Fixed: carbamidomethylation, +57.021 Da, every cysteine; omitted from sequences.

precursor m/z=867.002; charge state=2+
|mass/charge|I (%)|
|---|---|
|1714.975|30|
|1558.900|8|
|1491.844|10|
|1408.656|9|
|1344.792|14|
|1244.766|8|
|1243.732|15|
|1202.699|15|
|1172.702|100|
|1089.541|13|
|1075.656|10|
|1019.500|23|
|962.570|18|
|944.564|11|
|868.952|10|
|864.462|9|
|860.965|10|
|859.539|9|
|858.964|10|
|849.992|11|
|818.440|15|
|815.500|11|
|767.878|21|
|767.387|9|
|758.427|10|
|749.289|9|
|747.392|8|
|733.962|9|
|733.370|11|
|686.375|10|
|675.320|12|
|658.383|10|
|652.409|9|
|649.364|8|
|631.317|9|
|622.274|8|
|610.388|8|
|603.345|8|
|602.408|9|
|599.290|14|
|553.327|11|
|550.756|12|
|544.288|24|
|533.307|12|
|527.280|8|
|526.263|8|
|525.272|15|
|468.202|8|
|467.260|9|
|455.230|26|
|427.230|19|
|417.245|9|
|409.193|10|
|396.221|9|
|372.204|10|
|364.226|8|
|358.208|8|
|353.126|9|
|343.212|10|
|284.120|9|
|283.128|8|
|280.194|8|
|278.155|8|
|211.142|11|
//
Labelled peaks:
815.500: y8
962.570: y9 +F
1075.656: y10 +I
1172.702: y11 +P
1243.732: y12 +A
1344.792: y13 +T
1491.844: y14 +F
944.564: y9-H2O
Leading candidate: QIFTAPIFSQLGIGIK
Estimated confidence: 90%
Competing matches: -
Mods: none | Elemental formula: C83H133N19O21 | Bond coverage: 7 of 15 | From protein: Cation channel sperm-associated targeting subunit tau (C2cd6, A0A5F8MPU3) | Location: 1338-1353 | Residues the ladder does not order: Q1-I2, S9-K16

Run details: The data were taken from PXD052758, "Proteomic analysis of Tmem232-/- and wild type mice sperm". Taxonomy: Mus musculus. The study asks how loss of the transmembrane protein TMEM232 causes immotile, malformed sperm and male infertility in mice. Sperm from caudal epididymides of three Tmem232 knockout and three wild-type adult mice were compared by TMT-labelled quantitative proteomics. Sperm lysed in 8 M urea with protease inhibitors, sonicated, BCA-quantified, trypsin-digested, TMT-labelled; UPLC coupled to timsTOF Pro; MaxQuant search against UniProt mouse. Cleavage enzyme: trypsin. For these measurements the instrument was timsTOF Pro. Fragment peaks have been charge-reduced to 1+ wherever their charge could be determined.